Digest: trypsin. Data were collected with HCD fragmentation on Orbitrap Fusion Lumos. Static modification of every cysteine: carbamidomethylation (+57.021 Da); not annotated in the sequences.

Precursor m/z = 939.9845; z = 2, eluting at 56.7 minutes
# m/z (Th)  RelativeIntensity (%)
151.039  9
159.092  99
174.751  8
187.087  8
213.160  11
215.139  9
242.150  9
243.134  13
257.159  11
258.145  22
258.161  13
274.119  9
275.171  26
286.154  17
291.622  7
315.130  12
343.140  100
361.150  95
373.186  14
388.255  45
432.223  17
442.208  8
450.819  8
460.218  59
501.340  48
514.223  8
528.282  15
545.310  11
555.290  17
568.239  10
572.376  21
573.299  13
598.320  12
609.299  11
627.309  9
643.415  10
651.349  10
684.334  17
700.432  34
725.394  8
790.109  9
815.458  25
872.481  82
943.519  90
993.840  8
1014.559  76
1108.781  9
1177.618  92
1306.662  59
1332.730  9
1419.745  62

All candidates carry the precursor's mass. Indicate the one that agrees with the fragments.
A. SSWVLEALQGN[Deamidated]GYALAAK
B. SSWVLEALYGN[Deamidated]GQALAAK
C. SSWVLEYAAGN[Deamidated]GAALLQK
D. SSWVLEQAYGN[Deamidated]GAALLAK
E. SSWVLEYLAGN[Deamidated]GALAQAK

Result: C, SSWVLEYAAGN[Deamidated]GAALLQK.

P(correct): 99%
Marked peaks:
159.09: Imm-W
213.16: VL internal
215.14: LE-CO internal
242.15: LQ internal
243.13: LE internal
257.16: y2-H2O
258.15: y2-NH3
258.16: WV-CO internal
274.12: SW internal
275.17: y2
286.15: WV internal
315.13: AAGN[Deamidated] internal
343.14: b3-H2O
361.15: b3
373.19: SWV internal
388.26: y3
432.22: a4
442.21: b4-H2O
460.22: b4
501.34: y4
528.28: WVLE internal
545.31: a5
555.29: b5-H2O
572.38: y5
573.30: b5
643.42: y6
684.33: b6-H2O
700.43: y7
815.46: y8
872.48: y9
943.52: y10
1014.56: y11
1177.62: y12
1306.66: y13
1419.75: y14